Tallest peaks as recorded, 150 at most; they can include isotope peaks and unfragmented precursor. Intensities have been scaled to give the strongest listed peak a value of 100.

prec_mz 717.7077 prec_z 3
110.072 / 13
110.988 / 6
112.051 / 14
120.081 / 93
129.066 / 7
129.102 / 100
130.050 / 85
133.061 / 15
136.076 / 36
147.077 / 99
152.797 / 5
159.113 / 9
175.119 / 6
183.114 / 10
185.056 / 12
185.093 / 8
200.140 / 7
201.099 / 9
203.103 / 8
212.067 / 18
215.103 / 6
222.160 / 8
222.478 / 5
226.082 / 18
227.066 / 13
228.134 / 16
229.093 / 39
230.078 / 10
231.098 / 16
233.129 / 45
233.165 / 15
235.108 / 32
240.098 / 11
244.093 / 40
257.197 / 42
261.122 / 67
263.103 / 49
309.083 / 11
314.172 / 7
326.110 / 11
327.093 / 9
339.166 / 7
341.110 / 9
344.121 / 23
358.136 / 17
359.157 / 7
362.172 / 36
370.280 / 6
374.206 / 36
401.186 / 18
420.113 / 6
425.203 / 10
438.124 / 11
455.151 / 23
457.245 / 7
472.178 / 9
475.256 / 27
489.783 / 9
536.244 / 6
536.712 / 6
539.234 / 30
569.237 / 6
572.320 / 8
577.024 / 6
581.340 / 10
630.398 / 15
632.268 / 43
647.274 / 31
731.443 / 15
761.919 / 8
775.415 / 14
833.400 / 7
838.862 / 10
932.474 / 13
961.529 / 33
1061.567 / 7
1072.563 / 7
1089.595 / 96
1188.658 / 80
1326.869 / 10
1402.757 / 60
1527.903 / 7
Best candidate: KKPYLTTEQVVDFINNNQ, secure
Modifications: none
Molecular formula: C96H151N25O31
Theoretical neutral mass: 2150.1008 Da
Error: +0.2 ppm
Matched intensity: 67%
Backbone bonds with an ion: 10 of 17
Neutral mass: 2150.101 Da
Matched peaks:
- imm F, 120.081
- y1-H2O, 129.066
- b2^2, 129.102
- y1-NH3, 130.050
- imm Y, 136.076
- y1, 147.077
- internal TT-H2O, 185.093
- internal QV-CO, 200.140
- internal NN-CO, 201.099
- internal TT, 203.103
- internal VD, 215.103
- internal QV, 228.134
- internal NN, 229.093
- internal TE, 231.098
- internal DF-CO, 235.108
- y2-NH3, 244.093
- b2, 257.197
- y2, 261.122
- internal DF, 263.103
- internal VVD, 314.172
- y3-NH3, 358.136
- internal TEQ, 359.157
- internal VDF, 362.172
- internal PYL, 374.206
- y4-NH3, 472.178
- internal PYLT, 475.256
- b5, 630.398
- b6, 731.443
- b13^2, 775.415
- b8, 961.529
- b9-NH3, 1072.563
- b9, 1089.595
- b10, 1188.658
- b12, 1402.757

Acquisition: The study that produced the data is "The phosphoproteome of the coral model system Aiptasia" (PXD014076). The sample originates from Exaiptasia diaphana. Urea lysis, FASP trypsin/Lys-C digestion, high pH reversed-phase fractionation, TiO2 phosphopeptide enrichment, nanoLC on C18 with Q Exactive HF (DDA) or Orbitrap Fusion Lumos (DIA). Conditions of this sample: material: whole anemones; extract: TiO2 phosphopeptide enrichment after high pH fractionation. Proteins were subjected to digestion with trypsin. Fragments with a clear isotope pattern were recalculated as singly charged ions.